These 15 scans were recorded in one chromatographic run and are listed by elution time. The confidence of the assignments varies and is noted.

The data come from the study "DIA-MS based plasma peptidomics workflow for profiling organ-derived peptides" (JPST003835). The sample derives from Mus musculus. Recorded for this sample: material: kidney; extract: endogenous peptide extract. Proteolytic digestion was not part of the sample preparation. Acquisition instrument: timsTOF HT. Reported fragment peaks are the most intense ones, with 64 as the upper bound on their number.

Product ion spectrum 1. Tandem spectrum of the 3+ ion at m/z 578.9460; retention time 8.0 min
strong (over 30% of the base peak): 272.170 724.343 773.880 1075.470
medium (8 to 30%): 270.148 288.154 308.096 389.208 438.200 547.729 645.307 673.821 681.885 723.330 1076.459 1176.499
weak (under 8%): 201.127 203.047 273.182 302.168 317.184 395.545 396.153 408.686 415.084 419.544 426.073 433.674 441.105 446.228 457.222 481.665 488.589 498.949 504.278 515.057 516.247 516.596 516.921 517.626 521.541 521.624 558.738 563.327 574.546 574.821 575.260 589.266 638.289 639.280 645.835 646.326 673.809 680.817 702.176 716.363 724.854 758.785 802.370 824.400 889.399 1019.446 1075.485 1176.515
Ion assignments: 272.170 is y2 | 645.307 is y12^2 | 673.821 is y13^2 | 724.343 is y14^2 | 773.880 is y15^2 | 824.400 is y16^2 | 288.154 is b3 | 389.208 is b4 | 446.228 is b5 | 575.260 is b6 | 270.148 is b3-18 | 1075.470 is b12-18 | 723.330 is b15-18^2
Candidate sequences:
- STVTGESGSADTVRDPR 90%
Protein match: Catalase (Cat, P24270) | Protein positions: 114-130 | Organism: Mus musculus | Residues the ladder does not order: S7-D15, P16-R17

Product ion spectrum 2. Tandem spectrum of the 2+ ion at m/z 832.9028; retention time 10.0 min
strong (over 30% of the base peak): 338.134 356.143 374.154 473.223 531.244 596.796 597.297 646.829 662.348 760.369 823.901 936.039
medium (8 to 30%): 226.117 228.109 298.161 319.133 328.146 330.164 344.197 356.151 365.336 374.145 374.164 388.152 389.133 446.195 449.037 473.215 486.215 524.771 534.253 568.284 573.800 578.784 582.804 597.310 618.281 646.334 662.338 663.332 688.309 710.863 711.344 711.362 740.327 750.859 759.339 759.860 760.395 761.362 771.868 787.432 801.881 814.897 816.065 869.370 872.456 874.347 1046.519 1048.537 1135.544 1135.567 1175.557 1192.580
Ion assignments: 534.253 is y5 | 662.348 is y6 | 1048.537 is y10 | 524.771 is y10^2 | 1135.567 is y11 | 568.284 is y11^2 | 1192.580 is y12 | 596.796 is y12^2 | 646.334 is y13^2 | 710.863 is y14^2 | 761.362 is y15^2 | 374.154 is b3 | 473.223 is b4 | 688.309 is b7 | 759.860 is b15^2 | 388.152 is y4-18 | 389.133 is y4-17 | 872.456 is y8-18 | 1175.557 is y12-17 | 356.143 is b3-18 | 750.859 is b15-18^2 | 823.901 is parent-18^2 | 330.164 is internal-TEV | 597.297 is y12^2 isotope | 711.362 is y14^2 isotope
Candidate sequences:
- (ac)-TTEVGSASEVKKGSDQ 99%
Protein match: Band 4.1-like protein 2 (Epb41l2, O70318) | Protein positions: 2-17 | Organism: Mus musculus | Residues the ladder does not order: S8-V10, K12-D15

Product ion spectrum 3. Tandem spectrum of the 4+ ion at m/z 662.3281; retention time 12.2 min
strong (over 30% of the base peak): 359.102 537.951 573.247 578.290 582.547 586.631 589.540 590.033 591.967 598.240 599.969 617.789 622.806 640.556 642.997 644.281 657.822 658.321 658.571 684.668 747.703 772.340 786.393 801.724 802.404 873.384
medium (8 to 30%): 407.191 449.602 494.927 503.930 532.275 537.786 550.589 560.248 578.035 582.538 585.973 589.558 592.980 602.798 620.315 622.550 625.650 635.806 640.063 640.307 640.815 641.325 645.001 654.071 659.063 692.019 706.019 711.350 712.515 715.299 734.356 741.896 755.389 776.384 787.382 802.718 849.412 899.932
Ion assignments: 573.247 is y6 | 644.281 is y7 | 772.340 is y8 | 873.384 is y9 | 599.969 is y17^3 | 801.724 is y22^3 | 407.191 is b3 | 849.412 is b7 | 537.786 is b9^2 | 755.389 is b13^2 | 503.930 is b13^3 | 591.967 is b15^3 | 625.650 is b16^3 | 692.019 is b18^3 | 560.248 is y11-18^2 | 657.822 is parent-18^4
Candidate sequences:
- DKYNAEKPKNAIHTYTQAGSHMAA 90%
Protein match: Catalase (Cat, P24270) | Protein positions: 498-521 | Organism: Mus musculus | Residues the ladder does not order: D1-K2, N4-K7, P8-K9, N10-H13, T14-Y15, G19-A24

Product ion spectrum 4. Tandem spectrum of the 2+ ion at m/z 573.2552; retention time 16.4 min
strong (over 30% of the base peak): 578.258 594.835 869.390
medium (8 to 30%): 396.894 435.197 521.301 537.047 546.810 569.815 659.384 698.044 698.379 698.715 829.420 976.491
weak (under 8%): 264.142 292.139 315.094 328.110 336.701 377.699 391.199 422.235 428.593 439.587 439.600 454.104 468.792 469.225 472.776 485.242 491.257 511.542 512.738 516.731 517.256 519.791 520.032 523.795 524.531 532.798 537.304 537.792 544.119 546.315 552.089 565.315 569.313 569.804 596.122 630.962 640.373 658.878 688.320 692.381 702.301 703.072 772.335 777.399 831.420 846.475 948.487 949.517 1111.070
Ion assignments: 578.258 is y7 | 772.335 is y9 | 869.390 is y10 | 435.197 is y10^2 | 516.731 is y11^2 | 292.139 is internal-PGH
Candidate sequences:
- (ac)-AYPGHPGAGGGY 90%
Protein match: Sorcin (Sri, Q6P069) | Protein positions: 2-13 | Organism: Mus musculus | Residues the ladder does not order: G4-H5, P6-Y12

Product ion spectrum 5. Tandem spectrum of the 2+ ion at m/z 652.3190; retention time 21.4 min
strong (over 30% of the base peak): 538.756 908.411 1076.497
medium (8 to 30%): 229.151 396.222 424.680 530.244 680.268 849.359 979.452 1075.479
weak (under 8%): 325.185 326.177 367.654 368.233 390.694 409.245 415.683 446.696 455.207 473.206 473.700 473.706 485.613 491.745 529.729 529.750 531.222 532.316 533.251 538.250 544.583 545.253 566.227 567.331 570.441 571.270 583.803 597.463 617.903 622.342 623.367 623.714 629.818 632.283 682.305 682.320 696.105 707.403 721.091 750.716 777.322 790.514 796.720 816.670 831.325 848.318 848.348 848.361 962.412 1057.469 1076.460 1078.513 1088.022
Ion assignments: 229.151 is y2 | 545.253 is y5 | 682.320 is y6 | 908.411 is y8 | 979.452 is y9 | 1076.497 is y10 | 538.756 is y10^2 | 325.185 is b4 | 396.222 is b5 | 1075.479 is b11 | 538.250 is b11^2 | 326.177 is y3-17 | 962.412 is y9-17 | 529.750 is y10-18^2 | 530.244 is y10-17^2 | 1057.469 is b11-18 | 529.729 is b11-17^2
Candidate sequences:
- GGLPAPEHSDNPL 99%
Protein match: Alpha-aminoadipic semialdehyde synthase, mitochondrial (Aass, Q99K67) | Protein positions: 634-646 | Organism: Mus musculus | Residues the ladder does not order: G1-L3, P6-E7, S9-N11, P12-L13

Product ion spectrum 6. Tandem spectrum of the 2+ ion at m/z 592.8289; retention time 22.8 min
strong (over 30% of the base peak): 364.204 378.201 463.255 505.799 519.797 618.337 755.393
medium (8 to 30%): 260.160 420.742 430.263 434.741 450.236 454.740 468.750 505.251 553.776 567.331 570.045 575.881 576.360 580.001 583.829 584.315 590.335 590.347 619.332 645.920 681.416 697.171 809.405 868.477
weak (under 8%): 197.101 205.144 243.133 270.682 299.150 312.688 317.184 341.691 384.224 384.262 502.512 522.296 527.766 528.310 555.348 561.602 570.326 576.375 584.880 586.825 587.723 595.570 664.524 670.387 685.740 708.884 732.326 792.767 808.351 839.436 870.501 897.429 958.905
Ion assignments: 260.160 is y2 | 317.184 is y3 | 430.263 is y4 | 567.331 is y5 | 505.251 is b4 | 618.337 is b5 | 755.393 is b6 | 378.201 is b6^2 | 868.477 is b7 | 434.741 is b7^2 | 463.255 is b8^2 | 519.797 is b9^2 | 243.133 is y2-17 | 197.101 is b2-17 | 454.740 is b8-17^2 | 583.829 is parent-18^2 | 584.315 is parent-17^2
Candidate sequences:
- GRYQIHLGLQ 99%
Protein match: Arylsulfatase B (Arsb, P50429) | Protein positions: 102-111 | Organism: Mus musculus | Residues the ladder does not order: G1-Q4

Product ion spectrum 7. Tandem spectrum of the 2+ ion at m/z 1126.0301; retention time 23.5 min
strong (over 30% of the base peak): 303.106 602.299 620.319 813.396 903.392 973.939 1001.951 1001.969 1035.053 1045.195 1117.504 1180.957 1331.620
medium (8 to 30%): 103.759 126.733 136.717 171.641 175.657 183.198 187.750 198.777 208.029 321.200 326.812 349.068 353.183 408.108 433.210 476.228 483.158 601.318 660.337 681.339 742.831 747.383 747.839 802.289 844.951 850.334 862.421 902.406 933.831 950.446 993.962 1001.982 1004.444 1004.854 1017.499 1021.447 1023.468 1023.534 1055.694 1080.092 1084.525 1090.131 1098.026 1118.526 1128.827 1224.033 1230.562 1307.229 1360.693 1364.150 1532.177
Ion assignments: 620.319 is y5 | 862.421 is y8 | 1230.562 is y12 | 1331.620 is y13 | 1001.969 is y20^2 | 433.210 is b4 | 1021.447 is b10 | 1118.526 is b11 | 902.406 is b9-18 | 1117.504 is parent-17^2 | 353.183 is internal-PSPA
Candidate sequences:
- FTPSPASTMTPPSSGANPYARN 90%
Protein match: TFG protein (Tfg, Q9Z1A1) | Protein positions: 360-381 | Organism: Mus musculus | Residues the ladder does not order: F1-T2, P3-S4, P5-M9, P12-S14, G15-N17, P18-N22

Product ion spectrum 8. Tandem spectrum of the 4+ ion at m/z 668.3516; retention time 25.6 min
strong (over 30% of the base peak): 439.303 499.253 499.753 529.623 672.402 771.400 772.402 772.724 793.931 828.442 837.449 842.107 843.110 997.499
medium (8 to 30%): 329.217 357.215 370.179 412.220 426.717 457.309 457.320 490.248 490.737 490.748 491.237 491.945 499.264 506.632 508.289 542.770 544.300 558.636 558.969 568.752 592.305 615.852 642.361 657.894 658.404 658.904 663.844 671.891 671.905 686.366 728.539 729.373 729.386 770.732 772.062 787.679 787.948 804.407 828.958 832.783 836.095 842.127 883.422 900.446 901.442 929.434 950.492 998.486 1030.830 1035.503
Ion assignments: 357.215 is y3 | 642.361 is y5 | 771.400 is y6 | 900.446 is y7 | 997.499 is y8 | 499.253 is y8^2 | 542.770 is y9^2 | 457.309 is b4 | 671.891 is b12^2 | 793.931 is b14^2 | 529.623 is b14^3 | 837.449 is b15^2 | 558.636 is b15^3 | 950.492 is b17^2 | 772.062 is b20^3 | 804.407 is b21^3 | 842.107 is b22^3 | 883.422 is y7-17 | 490.248 is y8-18^2 | 490.737 is y8-17^2 | 439.303 is b4-18 | 828.442 is b15-18^2 | 663.844 is parent-18^4 | 329.217 is internal-SKL | 686.366 is internal-PLGRFD | 491.237 is y8-17^2 isotope | 558.969 is b15^3 isotope | 772.402 is b20^3 isotope
Candidate sequences:
- KSKLPLGRFDSLEDSPEEREPLQ 90%
Protein match: Succinate dehydrogenase assembly factor 4, mitochondrial (Sdhaf4, Q8BTE0) | Protein positions: 46-68 | Organism: Mus musculus | Residues the ladder does not order: K1-L4, P5-L12, E13-D14, R19-E20

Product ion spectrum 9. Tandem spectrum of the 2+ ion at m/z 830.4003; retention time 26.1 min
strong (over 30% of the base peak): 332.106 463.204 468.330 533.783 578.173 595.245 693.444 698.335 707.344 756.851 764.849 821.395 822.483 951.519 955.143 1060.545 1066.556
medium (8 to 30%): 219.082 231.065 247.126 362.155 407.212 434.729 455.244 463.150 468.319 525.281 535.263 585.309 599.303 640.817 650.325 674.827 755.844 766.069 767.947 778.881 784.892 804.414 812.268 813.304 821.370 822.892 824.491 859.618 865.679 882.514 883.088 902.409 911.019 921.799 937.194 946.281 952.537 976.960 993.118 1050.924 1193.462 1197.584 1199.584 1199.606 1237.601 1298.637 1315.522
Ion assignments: 247.126 is y2 | 362.155 is y3 | 463.204 is y4 | 468.330 is b4 | 693.444 is b6 | 822.483 is b7 | 951.519 is b8 | 1066.556 is b9 | 533.783 is b9^2 | 1197.584 is b10 | 599.303 is b10^2 | 1298.637 is b11 | 707.344 is b12^2 | 764.849 is b13^2 | 640.817 is b11-18^2 | 698.335 is b12-18^2 | 755.844 is b13-18^2 | 821.395 is parent-18^2 | 332.106 is internal-TDD | 463.150 is internal-DMTD
Candidate sequences:
- VVIRPQEEDMTDDL 99%
Protein match: Glycine N-acyltransferase-like protein Keg1 (Keg1, Q9DCY0) | Protein positions: 55-68 | Organism: Mus musculus | Residues the ladder does not order: V1-R4, P5-Q6

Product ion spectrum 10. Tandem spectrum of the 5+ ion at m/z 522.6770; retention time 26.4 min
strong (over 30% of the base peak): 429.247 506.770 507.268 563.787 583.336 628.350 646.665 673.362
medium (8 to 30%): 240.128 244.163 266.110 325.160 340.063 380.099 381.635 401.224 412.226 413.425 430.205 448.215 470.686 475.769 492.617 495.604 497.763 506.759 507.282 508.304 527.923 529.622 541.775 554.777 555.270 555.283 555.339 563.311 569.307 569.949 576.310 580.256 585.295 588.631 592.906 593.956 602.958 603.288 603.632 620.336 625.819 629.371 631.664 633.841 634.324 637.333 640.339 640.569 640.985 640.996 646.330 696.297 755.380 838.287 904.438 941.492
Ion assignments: 244.163 is y2 | 429.247 is y4 | 576.310 is y5 | 673.362 is y6 | 628.350 is y11^2 | 506.759 is b8^2 | 563.787 is b9^2 | 646.330 is b16^3 | 412.226 is y4-17 | 497.763 is b8-18^2 | 554.777 is b9-18^2 | 555.270 is b9-17^2 | 430.205 is internal-PFNA | 555.283 is b9-18^2 isotope | 646.665 is b16^3 isotope
Candidate sequences:
- KEWLRSPDNPMNQRALPFNAPK 90%
Protein match: Coiled-coil domain-containing protein 124 (Ccdc124, Q9D8X2) | Protein positions: 196-217 | Organism: Mus musculus | Residues the ladder does not order: K1-D8, P10-M11, N12-L16, N19-A20, P21-K22

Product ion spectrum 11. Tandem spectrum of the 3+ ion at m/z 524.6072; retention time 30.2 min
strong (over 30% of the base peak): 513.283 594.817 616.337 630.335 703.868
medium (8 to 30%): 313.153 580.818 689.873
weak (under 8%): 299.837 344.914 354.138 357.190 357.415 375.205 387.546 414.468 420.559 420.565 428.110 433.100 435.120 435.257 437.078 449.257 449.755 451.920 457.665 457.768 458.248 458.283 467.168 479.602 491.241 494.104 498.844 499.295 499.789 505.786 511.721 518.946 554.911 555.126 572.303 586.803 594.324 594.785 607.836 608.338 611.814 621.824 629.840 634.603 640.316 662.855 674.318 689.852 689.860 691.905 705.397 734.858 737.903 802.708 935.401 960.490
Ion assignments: 313.153 is y2 | 357.190 is b7^2 | 449.257 is b9^2 | 513.283 is b10^2 | 594.817 is b11^2 | 630.335 is b12^2 | 703.868 is b13^2 | 621.824 is b12-17^2
Candidate sequences:
- RGSGQARALQYAFF 90%
Protein match: Peroxisomal bifunctional enzyme (Ehhadh, Q9DBM2) | Protein positions: 258-271 | Organism: Mus musculus | Residues the ladder does not order: R1-R7, A8-L9

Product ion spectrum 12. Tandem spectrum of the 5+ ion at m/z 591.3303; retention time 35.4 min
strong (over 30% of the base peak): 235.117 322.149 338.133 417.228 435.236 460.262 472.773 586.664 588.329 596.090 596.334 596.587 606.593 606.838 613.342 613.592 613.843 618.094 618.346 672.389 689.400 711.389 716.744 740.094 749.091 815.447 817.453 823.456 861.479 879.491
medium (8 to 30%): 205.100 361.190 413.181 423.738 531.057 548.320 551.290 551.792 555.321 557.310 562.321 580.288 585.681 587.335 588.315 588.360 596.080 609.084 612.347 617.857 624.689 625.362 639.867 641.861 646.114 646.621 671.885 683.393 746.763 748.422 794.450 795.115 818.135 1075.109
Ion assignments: 361.190 is b3 | 460.262 is b4 | 588.360 is b5 | 689.400 is b6 | 551.290 is b9^2 | 671.885 is b11^2 | 815.447 is b13^2 | 879.491 is b14^2 | 586.664 is b14^3 | 794.450 is b19^3 | 823.456 is b20^3 | 861.479 is y14-17^2 | 205.100 is a2 | 322.149 is internal-PHS | 413.181 is internal-PWE | 435.236 is internal-LPHS | 557.310 is internal-WELK | 551.792 is b9^2 isotope | 672.389 is b11^2 isotope
Candidate sequences:
- TMKVKTPWELKWTKIYLPHSLPQQ 90%
Protein match: ATP synthase F(0) complex subunit 8 (Mtatp8, P03930) | Protein positions: 44-67 | Organism: Mus musculus | Residues the ladder does not order: T1-K3, P7-E9, L10-K11, W12-T13, I15-H19, L21-Q24

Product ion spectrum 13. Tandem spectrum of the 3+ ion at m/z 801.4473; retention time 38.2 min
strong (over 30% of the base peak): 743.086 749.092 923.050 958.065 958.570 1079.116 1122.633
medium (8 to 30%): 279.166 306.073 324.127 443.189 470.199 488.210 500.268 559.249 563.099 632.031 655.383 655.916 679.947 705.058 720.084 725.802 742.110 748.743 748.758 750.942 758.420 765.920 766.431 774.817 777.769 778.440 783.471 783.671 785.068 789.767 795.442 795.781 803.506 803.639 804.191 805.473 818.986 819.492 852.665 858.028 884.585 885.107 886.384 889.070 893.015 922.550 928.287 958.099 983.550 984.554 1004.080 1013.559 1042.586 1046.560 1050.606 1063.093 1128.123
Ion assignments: 279.166 is y2 | 819.492 is y7 | 679.947 is y12^2 | 858.028 is y15^2 | 922.550 is y16^2 | 958.065 is y17^2 | 1050.606 is y19^2 | 1079.116 is y20^2 | 1122.633 is y21^2 | 748.758 is y21^3 | 777.769 is y22^3 | 488.210 is b6 | 559.249 is b7 | 470.199 is b6-18 | 795.442 is parent-18^3 | 795.781 is parent-17^3 | 923.050 is y16^2 isotope | 958.570 is y17^2 isotope
Candidate sequences:
- ASSGGQAEQLDALVKKDKVVVFL 90%
Protein match: Glutaredoxin-related protein 5, mitochondrial (Glrx5, Q80Y14) | Protein positions: 32-54 | Organism: Mus musculus | Residues the ladder does not order: G5-Q6, Q9-D11, A12-K16, D17-V21, F22-L23

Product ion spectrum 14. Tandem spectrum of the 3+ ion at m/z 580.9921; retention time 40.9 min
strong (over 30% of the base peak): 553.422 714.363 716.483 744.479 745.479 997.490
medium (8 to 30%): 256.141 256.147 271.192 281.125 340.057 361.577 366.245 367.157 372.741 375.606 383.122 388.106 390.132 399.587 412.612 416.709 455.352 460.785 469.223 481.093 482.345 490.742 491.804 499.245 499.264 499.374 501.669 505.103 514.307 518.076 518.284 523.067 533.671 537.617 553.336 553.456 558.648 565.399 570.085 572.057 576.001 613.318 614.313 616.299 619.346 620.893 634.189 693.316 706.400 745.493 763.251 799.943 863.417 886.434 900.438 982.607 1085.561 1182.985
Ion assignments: 613.318 is y4 | 714.363 is y5 | 900.438 is y6 | 997.490 is y7 | 499.245 is y7^2 | 482.345 is b4 | 744.479 is b6 | 372.741 is b6^2 | 514.307 is b8^2 | 490.742 is y7-17^2 | 366.245 is b3-17 | 716.483 is a6
Candidate sequences:
- RLLVVYPWTQRYF 90%
Residues the ladder does not order: R1-V4, V5-Y6, Q10-F13

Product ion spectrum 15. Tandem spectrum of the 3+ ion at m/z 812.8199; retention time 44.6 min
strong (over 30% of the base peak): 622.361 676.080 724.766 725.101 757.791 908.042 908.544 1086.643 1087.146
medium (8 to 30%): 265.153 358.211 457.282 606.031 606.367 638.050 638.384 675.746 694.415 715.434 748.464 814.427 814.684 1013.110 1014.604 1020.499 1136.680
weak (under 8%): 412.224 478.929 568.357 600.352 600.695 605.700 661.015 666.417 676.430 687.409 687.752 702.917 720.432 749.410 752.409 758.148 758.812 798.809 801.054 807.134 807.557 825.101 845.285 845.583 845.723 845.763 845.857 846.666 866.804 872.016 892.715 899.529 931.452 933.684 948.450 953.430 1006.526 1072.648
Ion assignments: 265.153 is y2 | 412.224 is y3 | 622.361 is y5 | 702.917 is b12^2 | 908.042 is b16^2 | 1013.110 is b18^2 | 1086.643 is b19^2 | 1014.604 is y9-18 | 899.529 is b16-17^2 | 807.134 is parent-17^3 | 358.211 is internal-PLF | 457.282 is internal-PLFV | 908.544 is b16^2 isotope | 1087.146 is b19^2 isotope
Candidate sequences:
- MLRQILGQAKKHPSLIPLFVF 60%